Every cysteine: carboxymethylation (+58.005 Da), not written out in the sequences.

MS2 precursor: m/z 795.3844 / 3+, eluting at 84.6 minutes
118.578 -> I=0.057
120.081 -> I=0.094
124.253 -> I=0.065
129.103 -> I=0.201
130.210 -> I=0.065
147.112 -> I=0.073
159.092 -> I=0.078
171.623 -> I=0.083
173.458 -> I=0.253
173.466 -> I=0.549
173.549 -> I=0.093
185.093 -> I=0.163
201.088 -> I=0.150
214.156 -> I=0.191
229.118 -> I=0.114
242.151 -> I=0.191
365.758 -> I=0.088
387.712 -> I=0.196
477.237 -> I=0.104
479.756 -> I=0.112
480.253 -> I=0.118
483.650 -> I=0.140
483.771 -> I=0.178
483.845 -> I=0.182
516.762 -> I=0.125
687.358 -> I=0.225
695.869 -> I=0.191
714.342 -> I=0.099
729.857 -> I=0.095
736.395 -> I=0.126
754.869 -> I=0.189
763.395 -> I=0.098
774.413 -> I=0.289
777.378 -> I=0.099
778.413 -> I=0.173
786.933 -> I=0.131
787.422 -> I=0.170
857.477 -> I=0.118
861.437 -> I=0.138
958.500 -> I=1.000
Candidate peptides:
- AEADKVYTFTDNAPSPSIGSASR 0.90
Chemical formula: C102H158N28O38
Calculated mass: 2383.1292 Da
Protein's organism: Homo sapiens
Measured neutral mass: 2383.131 Da
Marked peaks:
ion	m/z
F immonium	120.081
b2	201.088
y8^2	387.712
y5	477.237
y10^2	479.756
y10^2 iso1	480.253
y8	774.413
b7	777.378
y9	861.437
y10	958.500

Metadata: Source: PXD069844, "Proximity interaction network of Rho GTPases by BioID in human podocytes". The biological source of the sample is Homo sapiens. BioID proximity labelling in immortalized human podocytes with BirA-tagged RhoA, Rac1 and Cdc42 baits. Baits cover wild-type, nucleotide-free and constitutively active forms to map interactors of each nucleotide state. Sample conditions: material: immortalized podocytes, streptavidin pulldown; treatment: BioID bait Cdc42; genotype: wild type. Enzyme used for proteolysis: trypsin. Instrument for these spectra: Orbitrap Fusion.